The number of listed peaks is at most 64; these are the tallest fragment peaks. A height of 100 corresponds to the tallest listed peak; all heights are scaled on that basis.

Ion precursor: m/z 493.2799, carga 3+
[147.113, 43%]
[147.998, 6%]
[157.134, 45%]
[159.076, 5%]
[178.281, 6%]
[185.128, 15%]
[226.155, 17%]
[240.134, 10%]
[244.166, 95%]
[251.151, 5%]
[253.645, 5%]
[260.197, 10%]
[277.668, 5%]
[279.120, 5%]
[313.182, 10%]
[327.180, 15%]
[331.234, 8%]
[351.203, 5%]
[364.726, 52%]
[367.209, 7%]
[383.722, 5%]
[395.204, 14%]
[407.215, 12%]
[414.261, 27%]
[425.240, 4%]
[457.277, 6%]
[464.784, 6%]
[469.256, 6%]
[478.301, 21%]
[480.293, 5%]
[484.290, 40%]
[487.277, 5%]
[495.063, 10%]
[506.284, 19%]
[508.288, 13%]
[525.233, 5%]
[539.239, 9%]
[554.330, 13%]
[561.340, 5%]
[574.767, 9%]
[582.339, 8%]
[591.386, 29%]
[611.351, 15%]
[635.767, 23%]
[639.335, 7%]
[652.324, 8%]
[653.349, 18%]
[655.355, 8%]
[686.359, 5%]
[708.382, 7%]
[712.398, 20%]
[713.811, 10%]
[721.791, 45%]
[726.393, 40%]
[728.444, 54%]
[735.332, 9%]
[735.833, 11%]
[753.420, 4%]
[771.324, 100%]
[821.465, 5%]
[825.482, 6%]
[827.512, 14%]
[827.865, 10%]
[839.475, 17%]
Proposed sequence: [Acetyl]-ARHVFLTGPPGVGK
Assignment confidence: 99%
Alternatives: none in contention
PTMs: acetylation on the N-terminus
Molecular formula: C68H108N20O17
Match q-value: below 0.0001
Annotated peaks: y1 (147.113), b4^2 (253.645), y6^2 (277.668), b5^2 (327.180), b6^2 (383.722), b3 (407.215), b7-18^2 (425.240), y5 (457.277), parent-18^3 (487.277), b4 (506.284), y6 (554.330), y7 (611.351), b5 (653.349), y8 (712.398), y9 (825.482)

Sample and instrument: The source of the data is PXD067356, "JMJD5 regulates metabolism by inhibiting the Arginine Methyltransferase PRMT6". Species in the dataset: Homo sapiens and Mus musculus. The sample: genotype: JMJD5 catalytically dead mutant. Enzymatic digestion was performed using trypsin. Spectra were recorded on Orbitrap Fusion Lumos using HCD fragmentation.